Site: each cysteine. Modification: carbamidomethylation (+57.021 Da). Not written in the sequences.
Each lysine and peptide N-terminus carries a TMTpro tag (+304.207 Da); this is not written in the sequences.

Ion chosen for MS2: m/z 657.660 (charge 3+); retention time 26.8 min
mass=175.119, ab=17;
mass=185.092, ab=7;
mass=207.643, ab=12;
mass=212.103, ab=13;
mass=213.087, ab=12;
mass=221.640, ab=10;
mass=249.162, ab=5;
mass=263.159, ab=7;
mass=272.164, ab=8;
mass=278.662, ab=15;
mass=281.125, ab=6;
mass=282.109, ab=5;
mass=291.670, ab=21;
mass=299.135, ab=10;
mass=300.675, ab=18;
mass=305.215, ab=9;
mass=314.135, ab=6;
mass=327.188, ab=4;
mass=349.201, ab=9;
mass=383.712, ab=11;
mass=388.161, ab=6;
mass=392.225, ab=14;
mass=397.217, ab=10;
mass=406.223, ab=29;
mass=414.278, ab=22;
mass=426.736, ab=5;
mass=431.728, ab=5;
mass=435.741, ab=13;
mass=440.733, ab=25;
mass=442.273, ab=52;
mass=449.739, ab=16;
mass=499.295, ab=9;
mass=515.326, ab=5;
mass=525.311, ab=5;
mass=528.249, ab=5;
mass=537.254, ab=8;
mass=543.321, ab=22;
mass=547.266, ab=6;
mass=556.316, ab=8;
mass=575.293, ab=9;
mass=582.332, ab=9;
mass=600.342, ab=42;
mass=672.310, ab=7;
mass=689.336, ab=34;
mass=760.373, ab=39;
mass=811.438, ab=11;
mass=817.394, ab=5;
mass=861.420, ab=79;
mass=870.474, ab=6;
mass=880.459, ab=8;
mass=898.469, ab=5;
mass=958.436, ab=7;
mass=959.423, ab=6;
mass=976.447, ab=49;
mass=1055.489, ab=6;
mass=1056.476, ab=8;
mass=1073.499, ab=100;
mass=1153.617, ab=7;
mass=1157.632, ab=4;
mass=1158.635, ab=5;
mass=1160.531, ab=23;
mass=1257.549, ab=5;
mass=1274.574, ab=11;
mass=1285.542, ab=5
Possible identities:
1) HTGPNSPDTAND(-18.01)GFVR (confidence 80%)
Marked peaks:
* 175.119 = y1
* 185.092 = int SP
* 212.103 = int PN
* 213.087 = int PD
* 221.640 = b1++
* 263.159 = b2-H2O++
* 272.164 = b2++
* 281.125 = int PNS-H2O
* 291.670 = b3-H2O++
* 299.135 = int PNS
* 300.675 = b3++
* 305.215 = cleaved tag
* 314.135 = int PDT
* 349.201 = b4++
* 397.217 = b5-H2O++
* 406.223 = b5++
* 414.278 = a1
* 440.733 = b6-H2O++
* 442.273 = b1
* 449.739 = b6++
* 515.326 = a2
* 525.311 = b2-H2O
* 528.249 = y10-H2O++
* 537.254 = y10++
* 543.321 = b2
* 547.266 = b8-NH3++
* 575.293 = y5
* 582.332 = b3-H2O
* 600.342 = b3
* 672.310 = y6-NH3
* 689.336 = y6
* 760.373 = y7
* 811.438 = b5
* 861.420 = y8
* 870.474 = a6
* 880.459 = b6-H2O
* 898.469 = b6
* 958.436 = y9-H2O
* 959.423 = y9-NH3
* 976.447 = y9
* 1055.489 = y10-H2O
* 1056.476 = y10-NH3
* 1073.499 = y10
* 1160.531 = y11
* 1257.549 = y12-NH3
* 1274.574 = y12

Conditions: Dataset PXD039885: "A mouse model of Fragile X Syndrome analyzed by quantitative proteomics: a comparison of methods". The analysed material came from Mus musculus. Proteolysis was carried out with trypsin. Spectra were acquired by HCD fragmentation; the instrument was Orbitrap Eclipse.